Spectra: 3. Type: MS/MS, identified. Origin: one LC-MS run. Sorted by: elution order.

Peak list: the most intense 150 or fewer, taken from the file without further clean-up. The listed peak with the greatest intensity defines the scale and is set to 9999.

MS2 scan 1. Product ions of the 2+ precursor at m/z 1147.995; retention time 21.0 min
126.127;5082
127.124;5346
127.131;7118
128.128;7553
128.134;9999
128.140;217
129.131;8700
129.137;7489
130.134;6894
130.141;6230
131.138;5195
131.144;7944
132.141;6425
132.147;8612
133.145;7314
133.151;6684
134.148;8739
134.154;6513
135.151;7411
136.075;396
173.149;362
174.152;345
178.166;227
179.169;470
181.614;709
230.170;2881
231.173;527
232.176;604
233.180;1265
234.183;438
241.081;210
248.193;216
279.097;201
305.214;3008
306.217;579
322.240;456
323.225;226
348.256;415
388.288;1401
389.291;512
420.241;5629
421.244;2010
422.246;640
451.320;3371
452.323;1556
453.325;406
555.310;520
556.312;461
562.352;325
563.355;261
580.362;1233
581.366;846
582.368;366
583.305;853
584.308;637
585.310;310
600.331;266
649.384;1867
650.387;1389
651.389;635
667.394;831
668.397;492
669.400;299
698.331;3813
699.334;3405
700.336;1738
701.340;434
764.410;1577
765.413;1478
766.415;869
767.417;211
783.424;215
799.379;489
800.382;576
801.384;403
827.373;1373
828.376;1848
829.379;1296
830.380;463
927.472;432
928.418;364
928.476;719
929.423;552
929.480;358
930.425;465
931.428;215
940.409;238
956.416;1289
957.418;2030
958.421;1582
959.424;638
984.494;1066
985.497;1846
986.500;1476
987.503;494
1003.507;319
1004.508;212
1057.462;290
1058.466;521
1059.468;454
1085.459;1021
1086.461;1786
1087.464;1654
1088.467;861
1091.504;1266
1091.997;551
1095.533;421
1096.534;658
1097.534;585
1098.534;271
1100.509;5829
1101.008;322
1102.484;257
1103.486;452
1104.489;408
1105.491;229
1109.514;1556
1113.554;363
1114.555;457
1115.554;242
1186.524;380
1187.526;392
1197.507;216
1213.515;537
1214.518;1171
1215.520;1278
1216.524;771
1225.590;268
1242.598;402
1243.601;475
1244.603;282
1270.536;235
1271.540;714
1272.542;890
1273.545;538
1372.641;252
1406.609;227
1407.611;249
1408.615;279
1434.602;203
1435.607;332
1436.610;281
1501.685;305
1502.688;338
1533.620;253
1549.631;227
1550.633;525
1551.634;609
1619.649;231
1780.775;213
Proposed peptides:
#1 [TMTpro]-DYDEEEQGYDS[Phospho]EK[TMTpro] (confidence 0.99)
Theoretical neutral mass: 2293.9761 Da
Peak identities: y1 = 451.320 | y2 = 580.362 | b1 = 420.241 | b2 = 583.305 | b3 = 698.331 | b4 = 827.373 | b5 = 956.416 | b6 = 1085.459 | b7 = 1213.515 | b8 = 1270.536 | y2-H2O = 562.352 | y3-H3PO4 = 649.384 | y4-H3PO4 = 764.410 | y5-H3PO4 = 927.472 | y6-H3PO4 = 984.494 | a2 = 555.310 | a4 = 799.379 | a5 = 928.418 | a6 = 1057.462 | Y immonium = 136.075 | whole tag = 305.214 | reporter = 126.127 | reporter = 127.124 | reporter = 127.131 | reporter = 128.128 | reporter = 128.134 | reporter = 128.140 | reporter = 129.131 | reporter = 129.137 | reporter = 130.134 | reporter = 130.141 | reporter = 131.138 | reporter = 131.144 | reporter = 132.141 | reporter = 132.147 | reporter = 133.145 | reporter = 133.151 | reporter = 134.148 | reporter = 134.154 | reporter = 135.151 | whole tag iso1 = 306.217 | b1 iso1 = 421.244 | b1 iso2 = 422.246 | y1 iso1 = 452.323 | y1 iso2 = 453.325 | y2 iso1 = 581.366 | y2 iso2 = 582.368 | b2 iso1 = 584.308 | b2 iso2 = 585.310 | y3-H3PO4 iso1 = 650.387 | y3-H3PO4 iso2 = 651.389 | b3 iso1 = 699.334 | b3 iso2 = 700.336 | b3 iso3 = 701.340 | y4-H3PO4 iso1 = 765.413 | y4-H3PO4 iso2 = 766.415 | y4-H3PO4 iso3 = 767.417

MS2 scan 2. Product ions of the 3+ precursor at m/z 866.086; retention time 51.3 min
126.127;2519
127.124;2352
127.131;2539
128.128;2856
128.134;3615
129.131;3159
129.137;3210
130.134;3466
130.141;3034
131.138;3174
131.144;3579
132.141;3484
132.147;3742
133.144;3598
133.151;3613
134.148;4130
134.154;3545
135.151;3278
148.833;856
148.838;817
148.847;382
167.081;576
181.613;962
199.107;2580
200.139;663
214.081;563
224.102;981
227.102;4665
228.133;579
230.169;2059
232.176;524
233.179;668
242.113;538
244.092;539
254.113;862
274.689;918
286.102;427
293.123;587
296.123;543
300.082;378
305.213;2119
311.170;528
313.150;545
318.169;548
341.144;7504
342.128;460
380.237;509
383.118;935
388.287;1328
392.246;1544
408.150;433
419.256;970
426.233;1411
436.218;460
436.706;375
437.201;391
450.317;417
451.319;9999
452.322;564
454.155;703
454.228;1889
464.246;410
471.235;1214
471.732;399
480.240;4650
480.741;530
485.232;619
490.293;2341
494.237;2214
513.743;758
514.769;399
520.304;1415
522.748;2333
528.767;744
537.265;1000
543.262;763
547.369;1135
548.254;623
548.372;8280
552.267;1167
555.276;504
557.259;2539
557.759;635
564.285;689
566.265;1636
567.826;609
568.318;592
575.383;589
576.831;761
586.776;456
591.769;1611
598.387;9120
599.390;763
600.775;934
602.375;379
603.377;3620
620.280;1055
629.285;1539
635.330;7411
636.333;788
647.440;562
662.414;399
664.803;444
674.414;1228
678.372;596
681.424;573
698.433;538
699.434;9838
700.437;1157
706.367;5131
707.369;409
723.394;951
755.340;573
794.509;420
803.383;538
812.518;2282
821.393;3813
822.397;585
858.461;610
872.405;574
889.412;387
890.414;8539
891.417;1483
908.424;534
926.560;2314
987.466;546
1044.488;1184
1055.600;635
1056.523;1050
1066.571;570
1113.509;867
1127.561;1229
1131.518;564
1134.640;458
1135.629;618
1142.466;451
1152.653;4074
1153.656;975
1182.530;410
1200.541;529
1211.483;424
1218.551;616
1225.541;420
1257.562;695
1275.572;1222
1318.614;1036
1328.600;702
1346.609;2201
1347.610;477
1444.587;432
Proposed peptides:
#1 [TMTpro]-SQDADS[Phospho]PGSSGAPENLTFK[TMTpro] (confidence 0.99)
Theoretical neutral mass: 2595.2351 Da
Peak identities: y1 = 451.319 | y2 = 598.387 | y3 = 699.434 | y4 = 812.518 | y5 = 926.560 | y6 = 1055.600 | y7 = 1152.653 | y7²⁺ = 576.831 | b1 = 392.246 | b2 = 520.304 | b3 = 635.330 | b4 = 706.367 | b5 = 821.393 | b8 = 1142.466 | b12 = 1444.587 | y3-H2O = 681.424 | y4-H2O = 794.509 | y7-H2O = 1134.640 | y7-NH3 = 1135.629 | y7-H2O²⁺ = 567.826 | y7-NH3²⁺ = 568.318 | b5-H2O = 803.383 | b6-H3PO4 = 890.414 | b7-H3PO4 = 987.466 | b8-H3PO4 = 1044.488 | b9-H3PO4 = 1131.518 | b9-H2O = 1211.483 | b10-H3PO4 = 1218.551 | b11-H3PO4 = 1275.572 | b12-H3PO4 = 1346.609 | a4 = 678.372 | int. PE-CO = 199.107 | int. NL-CO = 200.139 | int. PGS-H2O = 224.102 | int. PE = 227.102 | int. NL = 228.133 | int. PGS = 242.113 | int. QD = 244.092 | int. SGAP = 313.150 | int. PEN = 341.144 | int. PENL = 454.228 | int. PENLT = 555.276 | whole tag = 305.213 | reporter = 126.127 | reporter = 127.124 | reporter = 127.131 | reporter = 128.128 | reporter = 128.134 | reporter = 129.131 | reporter = 129.137 | reporter = 130.134 | reporter = 130.141 | reporter = 131.138 | reporter = 131.144 | reporter = 132.141 | reporter = 132.147 | reporter = 133.144 | reporter = 133.151 | reporter = 134.148 | reporter = 134.154 | reporter = 135.151 | y1 iso1 = 452.322 | y2 iso1 = 599.390 | b3 iso1 = 636.333 | y3 iso1 = 700.437 | b4 iso1 = 707.369 | b5 iso1 = 822.397 | b6-H3PO4 iso1 = 891.417 | y7 iso1 = 1153.656 | b12-H3PO4 iso1 = 1347.610

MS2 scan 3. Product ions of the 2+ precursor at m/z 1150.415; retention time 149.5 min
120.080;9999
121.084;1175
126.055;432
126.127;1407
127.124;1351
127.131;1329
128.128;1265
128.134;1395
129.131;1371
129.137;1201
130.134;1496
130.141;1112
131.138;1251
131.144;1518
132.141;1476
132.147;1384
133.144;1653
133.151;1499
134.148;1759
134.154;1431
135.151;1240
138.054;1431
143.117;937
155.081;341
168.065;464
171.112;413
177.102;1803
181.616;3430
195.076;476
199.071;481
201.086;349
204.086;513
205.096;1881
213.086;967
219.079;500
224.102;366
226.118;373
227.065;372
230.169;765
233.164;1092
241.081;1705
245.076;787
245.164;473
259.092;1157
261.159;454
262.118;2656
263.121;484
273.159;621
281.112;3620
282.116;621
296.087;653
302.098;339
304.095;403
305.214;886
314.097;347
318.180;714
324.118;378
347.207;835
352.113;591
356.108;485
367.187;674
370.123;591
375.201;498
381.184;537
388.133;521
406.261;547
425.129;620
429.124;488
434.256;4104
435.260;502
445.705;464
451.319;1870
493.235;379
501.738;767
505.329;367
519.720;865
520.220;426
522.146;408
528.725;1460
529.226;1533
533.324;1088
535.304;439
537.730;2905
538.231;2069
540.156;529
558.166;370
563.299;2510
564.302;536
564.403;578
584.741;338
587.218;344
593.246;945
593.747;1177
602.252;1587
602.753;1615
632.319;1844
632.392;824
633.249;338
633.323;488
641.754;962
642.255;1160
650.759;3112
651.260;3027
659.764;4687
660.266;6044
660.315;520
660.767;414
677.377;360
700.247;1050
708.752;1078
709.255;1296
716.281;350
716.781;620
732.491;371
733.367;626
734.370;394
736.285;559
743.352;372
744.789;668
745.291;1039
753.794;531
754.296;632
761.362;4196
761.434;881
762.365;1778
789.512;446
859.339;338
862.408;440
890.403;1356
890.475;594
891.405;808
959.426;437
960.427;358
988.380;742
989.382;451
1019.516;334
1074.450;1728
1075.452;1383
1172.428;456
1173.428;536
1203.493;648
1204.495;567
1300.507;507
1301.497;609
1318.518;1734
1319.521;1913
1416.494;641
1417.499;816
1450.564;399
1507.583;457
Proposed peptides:
#1 [TMTpro]-EES[Phospho]EES[Phospho]DEDMGFGLFD (confidence 0.99)
Theoretical neutral mass: 2298.8125 Da
Peak identities: y2 = 281.112 | b1 = 434.256 | b2 = 563.299 | b4 = 859.339 | b5 = 988.380 | b3-H3PO4 = 632.319 | b4-H3PO4 = 761.362 | b5-H3PO4 = 890.403 | b7-H3PO4 = 1172.428 | b8-H3PO4 = 1301.497 | b9-H3PO4 = 1416.494 | a1 = 406.261 | a2 = 535.304 | int. GFG = 262.118 | int. DMG = 304.095 | int. FGL = 318.180 | int. GFGL = 375.201 | F immonium = 120.080 | whole tag = 305.214 | reporter = 126.127 | reporter = 127.124 | reporter = 127.131 | reporter = 128.128 | reporter = 128.134 | reporter = 129.131 | reporter = 129.137 | reporter = 130.134 | reporter = 130.141 | reporter = 131.138 | reporter = 131.144 | reporter = 132.141 | reporter = 132.147 | reporter = 133.144 | reporter = 133.151 | reporter = 134.148 | reporter = 134.154 | reporter = 135.151 | F immonium iso1 = 121.084 | int. GFG iso1 = 263.121 | y2 iso1 = 282.116 | b1 iso1 = 435.260 | b2 iso1 = 564.302 | b3-H3PO4 iso1 = 633.323 | b4-H3PO4 iso1 = 762.365 | b5-H3PO4 iso1 = 891.405 | b5 iso1 = 989.382 | b7-H3PO4 iso1 = 1173.428 | b9-H3PO4 iso1 = 1417.499

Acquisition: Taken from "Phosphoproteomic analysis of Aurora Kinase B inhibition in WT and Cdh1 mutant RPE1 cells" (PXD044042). Species: Homo sapiens. Sample conditions: strain: RPE1; material: cells; tmt mix: wild type and Cdh1 mutant, barasertib and untreated. enzyme=trypsin. Acquired on Orbitrap Eclipse with HCD.